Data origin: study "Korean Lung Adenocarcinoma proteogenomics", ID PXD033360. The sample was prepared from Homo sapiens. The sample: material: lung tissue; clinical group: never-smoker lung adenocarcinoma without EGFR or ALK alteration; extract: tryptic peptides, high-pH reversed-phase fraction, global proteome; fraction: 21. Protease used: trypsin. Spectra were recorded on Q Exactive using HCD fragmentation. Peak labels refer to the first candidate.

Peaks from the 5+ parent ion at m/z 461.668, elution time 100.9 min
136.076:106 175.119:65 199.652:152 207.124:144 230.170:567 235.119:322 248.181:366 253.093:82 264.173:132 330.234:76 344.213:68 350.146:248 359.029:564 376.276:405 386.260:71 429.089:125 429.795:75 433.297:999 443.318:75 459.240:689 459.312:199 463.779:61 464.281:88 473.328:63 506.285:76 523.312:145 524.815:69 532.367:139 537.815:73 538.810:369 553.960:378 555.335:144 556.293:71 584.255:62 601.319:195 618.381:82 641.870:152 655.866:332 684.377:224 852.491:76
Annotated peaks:
376.276  y1
433.297  y2
532.367  y3
344.213  b1
459.240  b2
556.293  b3
538.810  b5++
655.866  b7++
553.960  b10+++
207.124  int(PH-CO)
235.119  int(PH)
253.093  int(HD)
350.146  int(PHD)
584.255  int(PHPHD)
618.381  int(PYK[+229.1629])
852.491  int(PYK[+229.1629]PH)
136.076  imm. Y
230.170  tag ion
Match: [+229.1629]-NDPYK[+229.1629]PHPHDLVGK[+229.1629]
How sure: 0.99
Next best: none found
Modifications: a TMT 6/10/11-plex tag on the N-terminus, a TMT 6/10/11-plex tag on K5 and a TMT 6/10/11-plex tag on K14 | Molecular formula: C97[13C]12H169N24[15N]3O27 | Calculated mass: 2303.2995 Da | Explained intensity: 62% | Backbone bonds with an ion: 9 of 13 | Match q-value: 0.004 | From protein: Proto-oncogene c-Rel (REL, Q04864) | Location: 69-82 | Order not fixed by the main ion series: Y4-K5, P6-H7, P8-D10